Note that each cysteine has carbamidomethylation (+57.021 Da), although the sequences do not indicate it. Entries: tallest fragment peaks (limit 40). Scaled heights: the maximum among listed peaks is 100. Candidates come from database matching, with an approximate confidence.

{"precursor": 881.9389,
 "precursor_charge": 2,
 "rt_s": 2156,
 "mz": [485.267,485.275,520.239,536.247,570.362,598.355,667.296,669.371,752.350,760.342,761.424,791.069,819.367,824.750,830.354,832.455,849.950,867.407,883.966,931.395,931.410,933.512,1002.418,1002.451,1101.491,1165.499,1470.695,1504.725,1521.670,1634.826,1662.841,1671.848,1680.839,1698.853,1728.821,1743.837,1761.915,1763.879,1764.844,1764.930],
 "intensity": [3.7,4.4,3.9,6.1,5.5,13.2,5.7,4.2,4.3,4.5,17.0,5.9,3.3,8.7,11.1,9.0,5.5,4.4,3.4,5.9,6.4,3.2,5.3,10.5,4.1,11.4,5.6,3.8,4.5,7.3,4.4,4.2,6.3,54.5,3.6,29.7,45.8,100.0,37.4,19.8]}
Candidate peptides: {"KIQDLYATYMNM[+15.9949]QK": "85%", "KIQDLYATYM[+15.9949]NMQK": "10%"}
Positional isomers that this scan does not fully resolve.
PTMs: oxidation on M12
Molecular formula: C77H123N19O24S2
Calculated monoisotopic mass: 1761.8430 Da
Explained intensity: 24%
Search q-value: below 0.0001
Observed mass: 1761.863 Da
Matched peaks, assuming the first: 761.424: b6; 598.355: b5; 1165.499: y9; 830.354: y6; 1002.451: y8; 832.455: b7; 536.247: y4; 931.395: y7; 667.296: y5; 1470.695: b12-H2O; 570.362: a5; 1521.670: y12; 867.407: y7-CH4SO; 485.275: b4; 520.239: internal QDLY; 933.512: b8

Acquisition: The material is from Chryseobacterium nematophagum. Sample details: material: culture supernatant (secreted proteins); time: overnight culture; extract: TCA precipitation. The protein sample was treated with trypsin for digestion. Spectra were acquired on timsTOF HT.